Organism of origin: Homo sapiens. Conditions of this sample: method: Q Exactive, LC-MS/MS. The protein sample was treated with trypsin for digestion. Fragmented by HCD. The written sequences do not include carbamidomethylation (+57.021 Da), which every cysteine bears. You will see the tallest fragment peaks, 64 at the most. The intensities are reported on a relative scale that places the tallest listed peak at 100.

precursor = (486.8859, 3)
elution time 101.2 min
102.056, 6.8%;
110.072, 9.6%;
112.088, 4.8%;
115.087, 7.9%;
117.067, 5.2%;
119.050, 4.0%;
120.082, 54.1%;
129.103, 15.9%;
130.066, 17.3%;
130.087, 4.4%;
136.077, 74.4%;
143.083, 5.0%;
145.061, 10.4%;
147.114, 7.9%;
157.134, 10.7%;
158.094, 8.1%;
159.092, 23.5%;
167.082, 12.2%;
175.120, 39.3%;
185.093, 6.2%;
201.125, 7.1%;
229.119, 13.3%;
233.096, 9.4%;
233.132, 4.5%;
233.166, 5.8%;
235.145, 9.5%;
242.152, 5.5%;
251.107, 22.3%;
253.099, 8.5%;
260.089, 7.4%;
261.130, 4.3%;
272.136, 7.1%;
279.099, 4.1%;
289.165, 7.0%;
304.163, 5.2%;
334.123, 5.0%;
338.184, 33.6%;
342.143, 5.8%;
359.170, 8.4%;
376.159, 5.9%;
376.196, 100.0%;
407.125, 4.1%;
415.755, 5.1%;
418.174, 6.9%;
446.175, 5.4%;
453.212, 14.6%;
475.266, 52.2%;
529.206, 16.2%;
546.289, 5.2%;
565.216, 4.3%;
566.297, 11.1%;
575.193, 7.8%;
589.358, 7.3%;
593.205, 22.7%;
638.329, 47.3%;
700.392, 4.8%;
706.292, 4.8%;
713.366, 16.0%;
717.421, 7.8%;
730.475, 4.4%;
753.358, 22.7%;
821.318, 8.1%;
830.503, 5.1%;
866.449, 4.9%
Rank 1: SGDWM[+15.9949]IDYVSNR
Match confidence: 0.99
Calculated mass: 1457.6245 Da
Explained intensity: 60%
Backbone bonds with an ion: 10 of 11
From protein: Glycogen debranching enzyme (AGL, P35573)
Taxon: Homo sapiens
Measured neutral mass: 1457.636 Da
Identified fragments:
112.088: immonium R-NH3
117.067: a2
136.077: immonium Y
145.061: b2
158.094: y1-NH3
159.092: immonium W
175.120: y1
201.125: int ID-CO
229.119: int ID
233.132: int M[+15.9949]I-CO
260.089: b3
261.130: int M[+15.9949]I
272.136: y2-NH3
279.099: int DY
289.165: y2
334.123: int WM[+15.9949]
359.170: y3-NH3
376.159: int M[+15.9949]ID
376.196: y3
418.174: a4
446.175: b4
475.266: y4
529.206: b5-CH4SO
575.193: b5-H2O
593.205: b5
638.329: y5
706.292: b6
753.358: y6
821.318: b7
866.449: y7